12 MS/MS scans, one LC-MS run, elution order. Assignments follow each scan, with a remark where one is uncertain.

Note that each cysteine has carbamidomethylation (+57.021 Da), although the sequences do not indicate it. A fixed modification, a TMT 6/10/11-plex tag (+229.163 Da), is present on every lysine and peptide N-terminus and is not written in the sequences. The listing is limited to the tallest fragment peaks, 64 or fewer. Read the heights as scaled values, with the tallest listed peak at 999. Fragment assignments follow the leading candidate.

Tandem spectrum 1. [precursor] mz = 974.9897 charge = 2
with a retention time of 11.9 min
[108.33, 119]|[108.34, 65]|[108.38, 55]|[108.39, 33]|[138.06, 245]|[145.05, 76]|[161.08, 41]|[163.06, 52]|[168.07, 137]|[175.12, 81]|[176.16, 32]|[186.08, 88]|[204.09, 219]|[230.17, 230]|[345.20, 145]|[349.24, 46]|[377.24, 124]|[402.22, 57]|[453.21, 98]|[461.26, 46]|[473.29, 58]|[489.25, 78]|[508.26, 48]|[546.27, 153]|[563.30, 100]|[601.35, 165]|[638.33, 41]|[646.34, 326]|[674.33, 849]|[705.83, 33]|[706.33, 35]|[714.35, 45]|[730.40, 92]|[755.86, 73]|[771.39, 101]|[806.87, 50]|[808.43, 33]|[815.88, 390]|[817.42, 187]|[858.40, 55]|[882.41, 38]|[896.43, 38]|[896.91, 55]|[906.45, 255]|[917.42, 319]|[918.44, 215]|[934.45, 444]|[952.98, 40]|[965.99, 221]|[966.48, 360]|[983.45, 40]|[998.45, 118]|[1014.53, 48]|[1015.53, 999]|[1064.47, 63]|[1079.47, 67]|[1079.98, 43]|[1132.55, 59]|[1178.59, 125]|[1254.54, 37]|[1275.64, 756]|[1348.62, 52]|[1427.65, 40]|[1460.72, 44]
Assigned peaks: 473.29 (y2), 601.35 (y3), 730.40 (y4), 817.42 (y5), 1015.53 (y7), 508.26 (y7++), 1178.59 (y8), 1275.64 (y9), 638.33 (y9++), 1460.72 (y11), 345.20 (b1), 402.22 (b2), 489.25 (b3), 546.27 (b4), 674.33 (b5), 771.39 (b6), 934.45 (b7), 1132.55 (b9), 1348.62 (b11), 917.42 (b7-NH3), 461.26 (a3), 646.34 (a5), 906.45 (a7), 965.99 (precursor-H2O++), 966.48 (precursor-NH3++), 230.17 (whole tag)
Hits:
#1 DGSGQPYPTSEQN(-nh3)K 70%
Precursor neutral mass: 1947.965 Da

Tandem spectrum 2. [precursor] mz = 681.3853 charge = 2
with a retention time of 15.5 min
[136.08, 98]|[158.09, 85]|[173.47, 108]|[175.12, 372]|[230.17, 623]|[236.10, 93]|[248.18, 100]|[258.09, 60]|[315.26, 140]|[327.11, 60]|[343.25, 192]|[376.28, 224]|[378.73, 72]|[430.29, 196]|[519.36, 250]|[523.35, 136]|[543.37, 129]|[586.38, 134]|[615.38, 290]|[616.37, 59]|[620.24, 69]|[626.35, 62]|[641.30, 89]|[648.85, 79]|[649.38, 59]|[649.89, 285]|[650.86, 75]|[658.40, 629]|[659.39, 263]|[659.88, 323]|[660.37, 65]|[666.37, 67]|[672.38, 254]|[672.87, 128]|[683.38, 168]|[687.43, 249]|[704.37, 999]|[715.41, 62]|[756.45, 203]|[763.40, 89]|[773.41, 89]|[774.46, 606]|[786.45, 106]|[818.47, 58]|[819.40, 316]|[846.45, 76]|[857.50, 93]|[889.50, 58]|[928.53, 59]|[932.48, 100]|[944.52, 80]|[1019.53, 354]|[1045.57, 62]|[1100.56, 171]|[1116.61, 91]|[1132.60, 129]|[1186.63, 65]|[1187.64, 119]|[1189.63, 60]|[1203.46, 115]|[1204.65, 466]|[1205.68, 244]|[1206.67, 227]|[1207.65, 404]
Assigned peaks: 175.12 (y1), 704.37 (y8), 819.40 (y9), 932.48 (y10), 1019.53 (y11), 343.25 (b1), 430.29 (b2), 543.37 (b3), 658.40 (b4), 715.41 (b5), 786.45 (b6), 857.50 (b7), 944.52 (b8), 1045.57 (b9), 1116.61 (b10), 1187.64 (b11), 158.09 (y1-NH3), 315.26 (a1), 672.38 (precursor-H2O++), 672.87 (precursor-NH3++), 230.17 (whole tag)
Hits:
#1 LSLN(deam)GAASTAAR 99%
Monoisotopic mass: 1360.7513 Da | Explained intensity: 44% | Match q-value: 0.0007 | Precursor neutral mass: 1360.756 Da

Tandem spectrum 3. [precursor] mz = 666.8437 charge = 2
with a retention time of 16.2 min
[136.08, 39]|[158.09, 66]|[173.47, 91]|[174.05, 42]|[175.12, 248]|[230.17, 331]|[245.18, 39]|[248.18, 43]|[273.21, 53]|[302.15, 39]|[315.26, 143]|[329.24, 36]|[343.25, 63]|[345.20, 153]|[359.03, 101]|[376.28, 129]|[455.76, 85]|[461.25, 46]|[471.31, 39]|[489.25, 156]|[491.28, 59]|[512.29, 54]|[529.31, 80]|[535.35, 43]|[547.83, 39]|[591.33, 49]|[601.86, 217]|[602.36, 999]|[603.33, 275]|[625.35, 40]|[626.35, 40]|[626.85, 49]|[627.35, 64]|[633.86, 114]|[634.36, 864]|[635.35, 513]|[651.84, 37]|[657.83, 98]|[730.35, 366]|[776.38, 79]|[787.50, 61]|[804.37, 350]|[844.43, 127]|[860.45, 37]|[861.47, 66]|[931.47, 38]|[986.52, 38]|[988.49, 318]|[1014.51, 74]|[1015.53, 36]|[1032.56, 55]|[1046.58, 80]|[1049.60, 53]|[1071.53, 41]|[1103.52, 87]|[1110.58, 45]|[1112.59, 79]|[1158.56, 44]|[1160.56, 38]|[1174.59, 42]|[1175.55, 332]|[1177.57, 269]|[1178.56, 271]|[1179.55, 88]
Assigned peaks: 175.12 (y1), 529.31 (y5), 844.43 (y7), 931.47 (y8), 988.49 (y9), 345.20 (b1), 489.25 (b3), 804.37 (b5), 1014.51 (b7), 1071.53 (b8), 1158.56 (b9), 158.09 (y1-NH3), 302.15 (y3-NH3), 512.29 (y5-NH3), 730.35 (y6-NH3), 461.25 (a3), 776.38 (a5), 230.17 (whole tag)
Hits:
#1 DGSPW(diox)PLGSR 90%
Monoisotopic mass: 1331.6673 Da | Explained intensity: 30% | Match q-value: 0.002 | Precursor neutral mass: 1331.673 Da

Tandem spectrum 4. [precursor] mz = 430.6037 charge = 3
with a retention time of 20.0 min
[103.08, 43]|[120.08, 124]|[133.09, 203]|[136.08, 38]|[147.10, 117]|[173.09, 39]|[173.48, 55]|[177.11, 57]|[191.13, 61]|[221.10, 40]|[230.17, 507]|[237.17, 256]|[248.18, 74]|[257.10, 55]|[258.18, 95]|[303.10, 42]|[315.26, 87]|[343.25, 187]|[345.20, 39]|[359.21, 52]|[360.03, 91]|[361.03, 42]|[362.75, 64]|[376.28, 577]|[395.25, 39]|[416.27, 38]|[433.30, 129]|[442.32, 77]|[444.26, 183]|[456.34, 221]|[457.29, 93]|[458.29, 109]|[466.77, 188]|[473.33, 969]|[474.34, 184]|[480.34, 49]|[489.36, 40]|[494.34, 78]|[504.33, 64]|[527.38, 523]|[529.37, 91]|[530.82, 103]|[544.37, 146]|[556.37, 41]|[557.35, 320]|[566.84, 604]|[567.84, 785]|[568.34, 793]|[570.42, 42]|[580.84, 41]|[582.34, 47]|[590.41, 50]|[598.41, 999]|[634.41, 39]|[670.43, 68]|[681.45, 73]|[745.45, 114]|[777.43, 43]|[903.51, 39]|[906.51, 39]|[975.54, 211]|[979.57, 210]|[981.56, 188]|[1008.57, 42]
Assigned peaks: 376.28 (y1), 473.33 (y2), 237.17 (y2++), 544.37 (y3), 343.25 (b1), 456.34 (b2), 527.38 (b3), 598.41 (b4), 745.45 (b5), 681.45 (b5-CH4SO), 315.26 (a1), 570.42 (a4), 230.17 (whole tag)
Hits:
#1 LLAAM(ox)APK via the M+1 peak 90%
Monoisotopic mass: 1287.7990 Da | Explained intensity: 43% | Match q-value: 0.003 | Precursor neutral mass: 1288.789 Da (M+1 peak)

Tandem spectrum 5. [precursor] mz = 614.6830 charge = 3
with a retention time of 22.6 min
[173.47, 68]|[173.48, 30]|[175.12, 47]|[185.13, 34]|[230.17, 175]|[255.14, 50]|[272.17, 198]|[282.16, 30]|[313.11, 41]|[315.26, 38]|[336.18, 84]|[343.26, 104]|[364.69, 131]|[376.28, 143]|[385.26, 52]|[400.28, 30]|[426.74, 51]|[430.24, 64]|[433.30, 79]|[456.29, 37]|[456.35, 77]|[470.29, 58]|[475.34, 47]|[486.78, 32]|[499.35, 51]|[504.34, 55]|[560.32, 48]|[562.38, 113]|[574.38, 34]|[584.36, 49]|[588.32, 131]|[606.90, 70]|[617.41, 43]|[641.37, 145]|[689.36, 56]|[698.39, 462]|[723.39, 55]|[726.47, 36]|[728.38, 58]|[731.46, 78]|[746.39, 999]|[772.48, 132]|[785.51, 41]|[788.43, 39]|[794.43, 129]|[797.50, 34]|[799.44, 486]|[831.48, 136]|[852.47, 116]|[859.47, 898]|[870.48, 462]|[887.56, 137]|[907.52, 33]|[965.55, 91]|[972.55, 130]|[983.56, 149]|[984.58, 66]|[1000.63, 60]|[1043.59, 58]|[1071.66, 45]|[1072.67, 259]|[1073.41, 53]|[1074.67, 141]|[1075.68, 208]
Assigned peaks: 175.12 (y1), 272.17 (y2), 385.26 (y3), 456.29 (y4), 584.36 (y5), 641.37 (y6), 698.39 (y7), 799.44 (y8), 870.48 (y9), 983.56 (y10), 588.32 (b4), 689.36 (b5), 746.39 (b6), 859.47 (b7), 972.55 (b8), 1043.59 (b9), 255.14 (y2-NH3), 852.47 (y9-H2O), 426.74 (y9-H2O++), 965.55 (y10-H2O), 728.38 (b6-H2O), 560.32 (a4), 831.48 (a7), 185.13 (LA internal), 230.17 (whole tag)
Hits:
#1 AATDTGLLATGGQALPR 99%
Monoisotopic mass: 1841.0210 Da | Explained intensity: 63% | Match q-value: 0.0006 | Precursor neutral mass: 1841.027 Da

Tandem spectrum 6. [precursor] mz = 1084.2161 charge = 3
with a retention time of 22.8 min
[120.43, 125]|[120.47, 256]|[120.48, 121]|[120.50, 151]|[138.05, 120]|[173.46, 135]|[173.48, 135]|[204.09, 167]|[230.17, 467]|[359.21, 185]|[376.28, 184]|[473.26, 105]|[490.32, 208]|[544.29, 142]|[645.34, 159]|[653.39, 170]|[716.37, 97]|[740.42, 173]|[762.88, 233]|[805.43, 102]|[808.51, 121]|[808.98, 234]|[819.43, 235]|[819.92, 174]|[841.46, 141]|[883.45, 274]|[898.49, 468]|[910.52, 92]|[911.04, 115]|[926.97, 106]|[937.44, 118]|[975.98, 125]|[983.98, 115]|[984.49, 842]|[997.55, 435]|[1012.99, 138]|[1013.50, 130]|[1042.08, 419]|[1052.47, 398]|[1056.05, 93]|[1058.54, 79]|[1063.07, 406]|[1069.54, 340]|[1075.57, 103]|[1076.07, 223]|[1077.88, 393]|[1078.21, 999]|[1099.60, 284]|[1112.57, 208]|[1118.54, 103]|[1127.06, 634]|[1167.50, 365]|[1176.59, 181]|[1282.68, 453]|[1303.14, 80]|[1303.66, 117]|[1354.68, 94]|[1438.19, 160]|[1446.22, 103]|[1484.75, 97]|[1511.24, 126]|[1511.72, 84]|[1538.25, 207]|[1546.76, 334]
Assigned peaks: 376.28 (y1), 490.32 (y2), 653.39 (y3), 740.42 (y4), 841.46 (y5), 898.49 (y6), 997.55 (y7), 1112.57 (y8), 1282.68 (y10), 1484.75 (y12), 1042.08 (y15++), 1099.60 (y16++), 1303.14 (y19++), 1446.22 (y22++), 359.21 (b1), 473.26 (b2), 544.29 (b3), 645.34 (b4), 937.44 (b6), 1052.47 (b7), 1167.50 (b8), 762.88 (b9++), 819.43 (b10++), 883.45 (b11++), 926.97 (b12++), 984.49 (b13++), 1012.99 (b14++), 1069.54 (b15++), 1127.06 (b16++), 1176.59 (b17++), 975.98 (b13-NH3++), 1118.54 (b16-NH3++), 1077.88 (precursor-H2O+++), 1078.21 (precursor-NH3+++), 230.17 (whole tag)
Hits:
#1 ENATYEDDKLQSDGLDVGTSYNK via the M+1 peak 99%
Monoisotopic mass: 3248.6293 Da | Explained intensity: 69% | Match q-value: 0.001 | Precursor neutral mass: 3249.626 Da (M+1 peak)

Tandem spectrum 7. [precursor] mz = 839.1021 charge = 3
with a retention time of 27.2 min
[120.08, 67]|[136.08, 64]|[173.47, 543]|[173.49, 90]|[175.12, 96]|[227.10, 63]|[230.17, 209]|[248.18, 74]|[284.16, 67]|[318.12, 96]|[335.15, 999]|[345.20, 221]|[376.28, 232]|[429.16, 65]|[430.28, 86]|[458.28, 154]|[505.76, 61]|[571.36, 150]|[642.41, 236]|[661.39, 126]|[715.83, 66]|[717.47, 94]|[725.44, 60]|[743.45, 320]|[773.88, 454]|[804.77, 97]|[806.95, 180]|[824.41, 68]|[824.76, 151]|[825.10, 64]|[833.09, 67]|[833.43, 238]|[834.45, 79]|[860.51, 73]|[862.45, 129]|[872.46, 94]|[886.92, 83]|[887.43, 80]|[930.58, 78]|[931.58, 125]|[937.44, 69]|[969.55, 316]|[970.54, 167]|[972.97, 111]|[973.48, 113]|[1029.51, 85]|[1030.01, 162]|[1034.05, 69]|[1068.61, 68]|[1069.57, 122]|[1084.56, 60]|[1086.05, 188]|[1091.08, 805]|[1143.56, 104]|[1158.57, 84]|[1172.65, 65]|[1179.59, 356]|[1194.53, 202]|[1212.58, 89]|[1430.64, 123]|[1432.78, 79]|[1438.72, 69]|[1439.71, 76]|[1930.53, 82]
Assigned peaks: 175.12 (y1), 335.15 (y2), 1194.53 (y10), 773.88 (y13++), 886.92 (y15++), 937.44 (y16++), 972.97 (y17++), 1029.51 (y18++), 1086.05 (y19++), 345.20 (b1), 458.28 (b2), 571.36 (b3), 642.41 (b4), 743.45 (b5), 969.55 (b7), 1068.61 (b8), 661.39 (b10++), 1091.08 (b18++), 318.12 (y2-NH3), 1430.64 (y12-NH3), 715.83 (y12-NH3++), 725.44 (b5-H2O), 430.28 (a2), 833.09 (precursor-H2O+++), 227.10 (PE internal), 230.17 (whole tag), 1030.01 (y18++ isotope)
Hits:
#1 DILATPEVPRPSLTW(ox)SGDCR 65%
Precursor neutral mass: 2514.284 Da

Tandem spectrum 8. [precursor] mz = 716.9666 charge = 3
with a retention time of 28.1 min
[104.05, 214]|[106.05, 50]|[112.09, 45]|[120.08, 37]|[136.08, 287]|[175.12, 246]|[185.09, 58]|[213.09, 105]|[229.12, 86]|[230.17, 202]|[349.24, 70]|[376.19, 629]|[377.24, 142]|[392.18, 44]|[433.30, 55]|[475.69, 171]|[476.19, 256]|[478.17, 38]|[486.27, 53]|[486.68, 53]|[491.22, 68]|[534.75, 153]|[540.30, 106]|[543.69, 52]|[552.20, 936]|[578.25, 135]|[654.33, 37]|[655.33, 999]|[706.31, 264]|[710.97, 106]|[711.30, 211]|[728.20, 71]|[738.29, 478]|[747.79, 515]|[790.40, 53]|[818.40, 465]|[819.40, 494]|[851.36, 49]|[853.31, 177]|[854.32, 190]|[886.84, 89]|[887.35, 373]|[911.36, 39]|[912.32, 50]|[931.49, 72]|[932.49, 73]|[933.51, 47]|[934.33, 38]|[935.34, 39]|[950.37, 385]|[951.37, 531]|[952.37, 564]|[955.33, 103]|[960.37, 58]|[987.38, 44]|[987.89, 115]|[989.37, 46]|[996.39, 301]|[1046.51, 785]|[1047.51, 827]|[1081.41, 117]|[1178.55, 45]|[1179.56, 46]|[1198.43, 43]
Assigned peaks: -
Hits: unidentified
Precursor neutral mass: 2147.878 Da

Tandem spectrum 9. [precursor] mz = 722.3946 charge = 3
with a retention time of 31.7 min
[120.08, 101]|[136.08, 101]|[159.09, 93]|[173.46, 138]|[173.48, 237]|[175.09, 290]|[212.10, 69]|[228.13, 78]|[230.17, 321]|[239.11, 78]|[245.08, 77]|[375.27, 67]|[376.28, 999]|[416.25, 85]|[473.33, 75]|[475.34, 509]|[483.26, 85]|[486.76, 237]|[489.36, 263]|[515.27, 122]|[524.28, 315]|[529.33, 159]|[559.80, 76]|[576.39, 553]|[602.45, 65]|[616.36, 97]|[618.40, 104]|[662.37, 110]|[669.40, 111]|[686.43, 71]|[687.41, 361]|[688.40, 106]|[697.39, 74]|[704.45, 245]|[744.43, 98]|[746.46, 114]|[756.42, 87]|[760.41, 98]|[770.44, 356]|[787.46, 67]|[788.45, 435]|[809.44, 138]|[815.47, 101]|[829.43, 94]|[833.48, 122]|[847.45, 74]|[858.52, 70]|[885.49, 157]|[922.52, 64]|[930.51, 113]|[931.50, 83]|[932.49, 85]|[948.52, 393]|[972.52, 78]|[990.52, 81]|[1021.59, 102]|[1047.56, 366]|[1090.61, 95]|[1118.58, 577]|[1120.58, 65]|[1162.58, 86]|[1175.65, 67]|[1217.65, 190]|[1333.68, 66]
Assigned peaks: 376.28 (y1), 475.34 (y2), 576.39 (y3), 704.45 (y4), 833.48 (y5), 948.52 (y6), 1175.65 (y9), 416.25 (b1), 529.33 (b2), 616.36 (b3), 687.41 (b4), 788.45 (b5), 990.52 (b6), 1047.56 (b7), 1118.58 (b8), 1217.65 (b9), 686.43 (y4-H2O), 930.51 (y6-H2O), 931.50 (y6-NH3), 669.40 (b4-H2O), 770.44 (b5-H2O), 972.52 (b6-H2O), 228.13 (GAV internal), 245.08 (DE internal), 159.09 (W immonium), 230.17 (whole tag)
Hits:
#1 WLSATW(ox)GAVDEQTVK 90%
Monoisotopic mass: 2164.1570 Da | Explained intensity: 60% | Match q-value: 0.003 | Precursor neutral mass: 2164.162 Da

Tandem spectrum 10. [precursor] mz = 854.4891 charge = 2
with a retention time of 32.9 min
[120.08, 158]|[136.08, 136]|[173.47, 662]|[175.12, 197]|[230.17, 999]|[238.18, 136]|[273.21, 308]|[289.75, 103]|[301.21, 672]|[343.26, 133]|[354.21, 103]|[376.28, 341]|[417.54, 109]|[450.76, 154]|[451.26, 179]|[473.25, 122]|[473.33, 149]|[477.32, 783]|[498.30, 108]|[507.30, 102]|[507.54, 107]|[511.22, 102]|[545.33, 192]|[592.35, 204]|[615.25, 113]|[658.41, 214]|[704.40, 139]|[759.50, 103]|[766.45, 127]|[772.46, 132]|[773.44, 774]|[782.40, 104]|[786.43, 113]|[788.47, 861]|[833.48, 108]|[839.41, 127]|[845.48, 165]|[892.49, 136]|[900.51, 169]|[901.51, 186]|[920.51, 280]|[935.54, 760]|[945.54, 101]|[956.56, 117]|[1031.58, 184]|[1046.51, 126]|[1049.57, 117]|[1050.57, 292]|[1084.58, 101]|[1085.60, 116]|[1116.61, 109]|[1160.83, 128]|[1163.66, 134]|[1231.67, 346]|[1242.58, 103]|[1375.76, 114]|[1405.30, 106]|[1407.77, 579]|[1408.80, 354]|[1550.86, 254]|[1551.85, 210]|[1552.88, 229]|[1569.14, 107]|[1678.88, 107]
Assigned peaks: 376.28 (y1), 477.32 (y2), 592.35 (y3), 788.47 (y5), 935.54 (y6), 1050.57 (y7), 1163.66 (y8), 1407.77 (y10), 704.40 (y10++), 301.21 (b1), 545.33 (b3), 658.41 (b4), 773.44 (b5), 920.51 (b6), 1116.61 (b8), 1231.67 (b9), 273.21 (a1), 845.48 (precursor-H2O++), 120.08 (F immonium), 230.17 (whole tag)
Hits:
#1 APFIDFPVN(deam)TK 99%
Monoisotopic mass: 1706.9649 Da | Explained intensity: 56% | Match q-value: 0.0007 | Precursor neutral mass: 1706.964 Da

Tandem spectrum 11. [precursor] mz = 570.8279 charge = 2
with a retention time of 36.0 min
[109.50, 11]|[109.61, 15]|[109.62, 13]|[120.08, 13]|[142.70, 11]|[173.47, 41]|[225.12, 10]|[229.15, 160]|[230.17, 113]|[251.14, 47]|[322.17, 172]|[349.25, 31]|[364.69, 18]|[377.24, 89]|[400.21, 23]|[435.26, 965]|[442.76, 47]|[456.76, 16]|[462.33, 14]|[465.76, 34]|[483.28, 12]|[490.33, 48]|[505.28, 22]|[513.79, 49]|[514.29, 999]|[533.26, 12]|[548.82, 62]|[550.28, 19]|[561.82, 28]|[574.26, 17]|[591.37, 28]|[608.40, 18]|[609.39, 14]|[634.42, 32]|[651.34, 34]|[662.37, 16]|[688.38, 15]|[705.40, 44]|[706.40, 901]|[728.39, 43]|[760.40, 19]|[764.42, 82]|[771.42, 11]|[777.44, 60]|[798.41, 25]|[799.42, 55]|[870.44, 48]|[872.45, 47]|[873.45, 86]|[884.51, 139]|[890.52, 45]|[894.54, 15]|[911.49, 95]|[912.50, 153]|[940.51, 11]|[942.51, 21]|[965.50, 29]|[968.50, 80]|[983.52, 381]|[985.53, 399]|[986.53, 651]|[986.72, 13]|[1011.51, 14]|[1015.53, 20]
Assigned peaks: 229.15 (y2), 550.28 (y5), 651.34 (y6), 764.42 (y7), 377.24 (b1), 490.33 (b2), 591.37 (b3), 728.39 (b4), 799.42 (b5), 912.50 (b6), 349.25 (a1), 462.33 (a2), 771.42 (a5), 884.51 (a6), 561.82 (precursor-H2O++), 120.08 (F immonium), 230.17 (whole tag)
Hits:
#1 FITDAIPI + a sodium ion in place of a proton (+21.982 Da) (site open) 40%
Precursor neutral mass: 1139.641 Da

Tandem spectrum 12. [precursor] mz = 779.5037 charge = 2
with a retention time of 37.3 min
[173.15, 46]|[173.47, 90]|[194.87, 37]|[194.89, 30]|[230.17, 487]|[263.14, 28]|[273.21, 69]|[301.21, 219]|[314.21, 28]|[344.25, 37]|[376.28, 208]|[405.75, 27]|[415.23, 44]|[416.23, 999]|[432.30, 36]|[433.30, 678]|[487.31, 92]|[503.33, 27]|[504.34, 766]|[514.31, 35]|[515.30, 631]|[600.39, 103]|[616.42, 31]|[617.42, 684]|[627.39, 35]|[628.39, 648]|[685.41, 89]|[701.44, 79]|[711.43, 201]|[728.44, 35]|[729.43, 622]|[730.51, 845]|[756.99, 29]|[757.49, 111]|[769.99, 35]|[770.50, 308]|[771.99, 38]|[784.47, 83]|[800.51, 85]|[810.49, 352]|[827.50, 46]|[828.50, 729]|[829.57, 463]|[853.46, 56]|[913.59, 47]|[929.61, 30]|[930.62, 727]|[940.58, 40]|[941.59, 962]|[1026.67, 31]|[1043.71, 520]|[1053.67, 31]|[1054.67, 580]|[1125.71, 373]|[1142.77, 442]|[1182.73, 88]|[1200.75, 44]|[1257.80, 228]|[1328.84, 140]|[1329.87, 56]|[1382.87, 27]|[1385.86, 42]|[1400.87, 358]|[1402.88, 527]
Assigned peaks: 376.28 (y1), 433.30 (y2), 504.34 (y3), 617.42 (y4), 730.51 (y5), 829.57 (y6), 930.62 (y7), 1043.71 (y8), 1142.77 (y9), 1257.80 (y10), 301.21 (b1), 416.23 (b2), 515.30 (b3), 628.39 (b4), 729.43 (b5), 828.50 (b6), 941.59 (b7), 1054.67 (b8), 1125.71 (b9), 1182.73 (b10), 600.39 (y4-NH3), 913.59 (y7-NH3), 1026.67 (y8-NH3), 711.43 (b5-H2O), 810.49 (b6-H2O), 273.21 (a1), 487.31 (a3), 701.44 (a5), 800.51 (a6), 770.50 (precursor-H2O++), 314.21 (VLT internal), 230.17 (whole tag)
Hits:
#1 ADVLTVLLAGK 99%
Monoisotopic mass: 1556.9907 Da | Explained intensity: 85% | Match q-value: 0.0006 | Precursor neutral mass: 1556.993 Da

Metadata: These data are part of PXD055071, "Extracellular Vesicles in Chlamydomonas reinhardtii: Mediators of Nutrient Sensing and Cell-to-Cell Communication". The sample analysed here came from Chlamydomonas reinhardtii. Experimental condition: material: extracellular vesicles from culture medium. Proteolysis was carried out with trypsin. Note that the data were acquired on Orbitrap Fusion with HCD fragmentation.